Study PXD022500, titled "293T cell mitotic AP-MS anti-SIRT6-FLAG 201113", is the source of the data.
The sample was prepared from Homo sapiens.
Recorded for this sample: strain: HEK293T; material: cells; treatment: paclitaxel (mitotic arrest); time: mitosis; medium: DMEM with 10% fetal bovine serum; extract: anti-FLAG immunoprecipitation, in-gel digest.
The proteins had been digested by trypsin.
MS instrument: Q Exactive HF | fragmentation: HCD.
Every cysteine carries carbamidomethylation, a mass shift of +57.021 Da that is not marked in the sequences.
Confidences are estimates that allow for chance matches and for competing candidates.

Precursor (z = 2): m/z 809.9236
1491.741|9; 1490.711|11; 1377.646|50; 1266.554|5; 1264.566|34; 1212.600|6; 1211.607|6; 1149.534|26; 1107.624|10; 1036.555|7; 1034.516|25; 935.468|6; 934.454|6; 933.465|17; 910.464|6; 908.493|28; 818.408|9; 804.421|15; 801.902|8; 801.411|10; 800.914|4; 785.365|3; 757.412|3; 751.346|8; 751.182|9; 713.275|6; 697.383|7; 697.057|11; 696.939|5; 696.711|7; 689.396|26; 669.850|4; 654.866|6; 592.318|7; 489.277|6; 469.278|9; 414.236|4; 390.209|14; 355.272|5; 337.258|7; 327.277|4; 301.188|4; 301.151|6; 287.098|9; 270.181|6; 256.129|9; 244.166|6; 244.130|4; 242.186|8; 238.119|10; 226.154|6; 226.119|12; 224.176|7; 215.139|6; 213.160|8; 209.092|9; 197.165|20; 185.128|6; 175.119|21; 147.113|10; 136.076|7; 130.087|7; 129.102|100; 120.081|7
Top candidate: KILDDTEDTVVSQR
Posterior probability: 0.90
Formula: C67H115N19O27
Precursor mass error: +7.2 ppm
Bond coverage: 10 of 13
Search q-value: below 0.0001
Protein match: RNA-binding protein 34 (RBM34, P42696)
Position in protein: 156-169
Species: Homo sapiens
Precursor neutral mass: 1617.833 Da
Order taken from the database: K1-I2, T9-V10, S12-Q13
What each peak is:
175.12: y1
224.18: b2-H2O
242.19: b2
327.28: a3
337.26: b3-H2O
355.27: b3
390.21: y3
414.24: internal VVSQ
489.28: y4
689.40: y6
800.91: prec-H2O++
801.41: prec-NH3++
804.42: y7
933.47: y8
1034.52: y9
1149.53: y10
1211.61: b11-H2O
1212.60: b11-NH3
1264.57: y11
1377.65: y12